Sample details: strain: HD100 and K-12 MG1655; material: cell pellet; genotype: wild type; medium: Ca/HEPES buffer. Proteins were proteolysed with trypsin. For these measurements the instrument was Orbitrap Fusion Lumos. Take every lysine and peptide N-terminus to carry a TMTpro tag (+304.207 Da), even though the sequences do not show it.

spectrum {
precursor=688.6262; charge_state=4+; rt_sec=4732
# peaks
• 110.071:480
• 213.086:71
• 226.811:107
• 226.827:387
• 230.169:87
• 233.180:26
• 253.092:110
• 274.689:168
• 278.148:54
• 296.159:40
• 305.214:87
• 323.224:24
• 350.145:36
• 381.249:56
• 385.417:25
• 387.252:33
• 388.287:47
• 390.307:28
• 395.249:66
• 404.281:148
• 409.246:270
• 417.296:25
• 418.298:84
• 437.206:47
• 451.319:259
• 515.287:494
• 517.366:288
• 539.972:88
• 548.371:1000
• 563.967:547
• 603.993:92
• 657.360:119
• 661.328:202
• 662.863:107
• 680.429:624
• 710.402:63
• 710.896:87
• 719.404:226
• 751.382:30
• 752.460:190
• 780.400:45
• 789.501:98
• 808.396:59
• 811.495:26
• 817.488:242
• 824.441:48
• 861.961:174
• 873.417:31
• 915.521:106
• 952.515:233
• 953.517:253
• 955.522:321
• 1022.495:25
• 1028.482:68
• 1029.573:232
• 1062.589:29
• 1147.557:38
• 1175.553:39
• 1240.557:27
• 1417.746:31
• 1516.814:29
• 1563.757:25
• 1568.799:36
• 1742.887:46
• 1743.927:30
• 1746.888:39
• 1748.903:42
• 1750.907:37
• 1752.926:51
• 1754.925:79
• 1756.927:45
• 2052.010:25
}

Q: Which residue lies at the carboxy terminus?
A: Lysine, K.

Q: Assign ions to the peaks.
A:
imm H: 110.071
int PD: 213.086
int HD: 253.092
y2 2+: 274.689
int PPT-H2O: 278.148
int PPT: 296.159
whole tag: 305.214
int HPD: 350.145
b1: 404.281
b4 2+: 409.246
y1: 451.319
b6 2+: 515.287
b2: 517.366
y2: 548.371
b12 3+: 563.967
int PPTIHD: 661.328
b9 2+: 662.863
b3: 680.429
b10-H2O 2+: 710.402
b10 2+: 719.404
y4: 752.460
b4: 817.488
y12 2+: 861.961
y5: 915.521
b6: 1029.573
y6: 1062.589

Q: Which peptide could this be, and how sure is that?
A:
  VLYHPDPPTIHDFYGFPK [0.99]

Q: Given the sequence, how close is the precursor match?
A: The expected m/z is 688.6252, making the error +1.4 ppm.

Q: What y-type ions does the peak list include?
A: y1, y2, y4, y5, y6 and y12.

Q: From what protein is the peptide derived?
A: 4,5-DOPA dioxygenase extradiol (B9G79_13580, A0A1Z3NAQ5), residues 54 to 71.

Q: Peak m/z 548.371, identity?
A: It is y2 at m/z 548.371: the last 2 residues (PK), charge 1+.